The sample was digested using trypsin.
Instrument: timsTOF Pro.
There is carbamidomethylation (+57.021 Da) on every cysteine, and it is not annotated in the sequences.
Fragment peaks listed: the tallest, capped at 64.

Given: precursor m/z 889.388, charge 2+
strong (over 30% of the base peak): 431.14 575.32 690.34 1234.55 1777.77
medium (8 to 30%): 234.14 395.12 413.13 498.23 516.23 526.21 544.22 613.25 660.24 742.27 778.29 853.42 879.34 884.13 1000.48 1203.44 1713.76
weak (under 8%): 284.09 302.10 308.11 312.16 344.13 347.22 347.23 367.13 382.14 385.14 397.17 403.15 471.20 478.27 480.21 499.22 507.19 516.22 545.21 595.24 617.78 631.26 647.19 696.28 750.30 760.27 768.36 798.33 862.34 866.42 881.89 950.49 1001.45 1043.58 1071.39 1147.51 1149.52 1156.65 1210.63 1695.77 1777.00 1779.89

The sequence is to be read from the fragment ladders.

The neutral mass of the precursor (m/z 889.388, 2+) is 1776.761 Da.

Reading from the C-terminal end, the y series starts at water plus a proton (19.018):
y2 234.14: +215.12 = a gap that fits K + S (order open)
y3 347.23: +113.09 = L/I
y4 478.27: +131.04 = M
y5 575.32: +97.05 = P
y6 690.34: +115.02 = D
y7 853.42: +163.08 = Y
y8 1000.48: +147.06 = F
y9 1147.51: +147.03 = M(+15.99)
y10 1234.55: +87.04 = S
How far from the last y ion to MH+? 543.22 = a gap of unknown composition

The b ions, taken from the N-terminus, build up from a proton (1.007):
b? 302.10: +301.09 = a gap that fits D + W (order open)
b? 431.14: +129.04 = E
b? 544.22: +113.08 = L/I
b? 631.26: +87.04 = S
b? 778.29: +147.03 = M(+15.99)
b? 1203.44: +425.15 = a gap of unknown composition

These singly charged ions give only part of the sequence: [301.09 Da]ELSM(+15.99)FYDPML[215.12 Da]. L is written for L/I.

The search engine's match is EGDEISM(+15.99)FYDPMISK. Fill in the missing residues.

301.09: EGD, 301.091 by calculation
215.12: SK, 215.127 by calculation
Total: 1776.759 Da calculated, 1776.761 Da from the precursor.

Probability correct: 0.99
Fragment assignments:
y2: 234.14
b3-H2O: 284.09
b3: 302.10
y3: 347.23
int. SM(+15.99)F: 382.14
a4: 403.15
b4-H2O: 413.13
b4: 431.14
y4: 478.27
b5-H2O: 526.21
b5: 544.22
int. SM(+15.99)FY: 545.21
y5: 575.32
b6-H2O: 613.25
y10++: 617.78
b6: 631.26
y6: 690.34
a7: 750.30
b7-H2O: 760.27
b7: 778.29
y7: 853.42
y8: 1000.48
y9: 1147.51
b10: 1203.44
y10: 1234.55
precursor: 1777.77